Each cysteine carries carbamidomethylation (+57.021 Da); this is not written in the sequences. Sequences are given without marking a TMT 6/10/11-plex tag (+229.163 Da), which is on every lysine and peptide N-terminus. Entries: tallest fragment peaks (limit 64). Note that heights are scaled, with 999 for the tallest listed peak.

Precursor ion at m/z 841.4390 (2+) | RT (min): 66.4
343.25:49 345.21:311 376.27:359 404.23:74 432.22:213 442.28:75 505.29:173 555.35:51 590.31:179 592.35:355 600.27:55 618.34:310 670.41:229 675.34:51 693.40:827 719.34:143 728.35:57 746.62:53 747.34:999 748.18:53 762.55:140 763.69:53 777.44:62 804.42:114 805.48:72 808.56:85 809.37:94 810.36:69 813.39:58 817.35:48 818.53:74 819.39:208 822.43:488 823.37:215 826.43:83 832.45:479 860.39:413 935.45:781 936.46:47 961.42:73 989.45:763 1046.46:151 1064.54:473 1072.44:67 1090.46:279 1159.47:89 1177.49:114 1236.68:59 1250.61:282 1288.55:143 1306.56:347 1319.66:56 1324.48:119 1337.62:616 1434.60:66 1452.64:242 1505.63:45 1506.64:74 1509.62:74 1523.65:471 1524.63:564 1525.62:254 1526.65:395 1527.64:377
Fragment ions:
y1 376.27
y2 505.29
y3 592.35
y4 693.40
y5 822.43
y6 935.45
y7 1064.54
y8 1250.61
y9 1337.62
b1 345.21
b2 432.22
b3 618.34
b4 747.34
b5 860.39
b6 989.45
b7 1090.46
b8 1177.49
b9 1306.56
y4-H2O 675.34
y5-H2O 804.42
y7-H2O 1046.46
y9-H2O 1319.66
b3-H2O 600.27
b7-H2O 1072.44
b8-H2O 1159.47
b9-H2O 1288.55
a2 404.23
a3 590.31
a4 719.34
a6 961.42
prec-H2O^2 832.45
b4 13C 748.18
y5 13C 823.37
y6 13C 936.46
Suggested sequence: DSWELETSEK
Probability: 99%
Modified residues: only the fixed ones
Formula: C68[13C]8H118N14[15N]2O26
Monoisotopic mass: 1680.8612 Da
Error: +1.3 ppm
Intensity explained: 70%
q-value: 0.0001
Protein match: FK506-binding protein-like (FKBPL, Q9UIM3)
Taxon: Homo sapiens
Observed mass: 1680.863 Da

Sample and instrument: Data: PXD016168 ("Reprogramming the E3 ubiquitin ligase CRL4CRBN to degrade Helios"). Source organism: Homo sapiens. The sample: run type: fraction series; strain: Jurkat; material: cells; health: T-cell acute lymphoblastic leukemia cell line; time: 4 hours; tmt channels: vehicle (DMSO) x3, ALV1 1 µM, ALV2 1 µM; fraction: 6. The proteins were cleaved with trypsin. MS2 spectra: CID, acquired on Orbitrap Fusion Lumos. Fragments were measured at unit resolution, so match them within 0.5 m/z.